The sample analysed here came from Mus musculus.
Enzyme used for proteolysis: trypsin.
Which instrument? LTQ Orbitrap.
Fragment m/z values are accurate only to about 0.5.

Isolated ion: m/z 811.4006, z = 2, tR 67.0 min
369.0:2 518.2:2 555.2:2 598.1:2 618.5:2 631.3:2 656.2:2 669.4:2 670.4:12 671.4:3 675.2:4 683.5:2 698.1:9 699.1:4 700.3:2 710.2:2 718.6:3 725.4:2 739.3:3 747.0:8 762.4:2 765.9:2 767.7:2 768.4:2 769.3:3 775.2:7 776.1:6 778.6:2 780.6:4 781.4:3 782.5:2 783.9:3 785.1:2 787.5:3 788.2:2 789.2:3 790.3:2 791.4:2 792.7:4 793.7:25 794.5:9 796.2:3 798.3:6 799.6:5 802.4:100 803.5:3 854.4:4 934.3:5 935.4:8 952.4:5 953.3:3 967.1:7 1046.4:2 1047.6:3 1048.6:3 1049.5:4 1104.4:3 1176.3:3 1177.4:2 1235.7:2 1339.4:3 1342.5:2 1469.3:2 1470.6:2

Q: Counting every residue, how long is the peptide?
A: It has 13 residues.

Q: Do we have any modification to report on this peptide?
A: Yes, record carbamidomethylation on C10 and a heavy SILAC label on K13.

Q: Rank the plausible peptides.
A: EGSIWNHQPC(+57.02)FLK(+6.02) - 0.99

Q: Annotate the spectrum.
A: prec-H2O++ (802.4) | y_5 (670.4) | y_12++ (747.0) | y_6 (798.3) | b_8-H2O (934.3) | b_8 (952.4) | b_8 isotope (953.3) | y_5 isotope (671.4) | b_11-NH3 (1339.4) | y_9++ (618.5)

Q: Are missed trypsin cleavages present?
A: No.

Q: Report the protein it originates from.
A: Vesicular integral-membrane protein VIP36 (Lman2, Q9DBH5), residues 100 to 112.

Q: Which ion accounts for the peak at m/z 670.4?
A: m/z 670.4: y_5, the last 5 residues (PCFLK), charge 1+.

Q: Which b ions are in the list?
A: b8.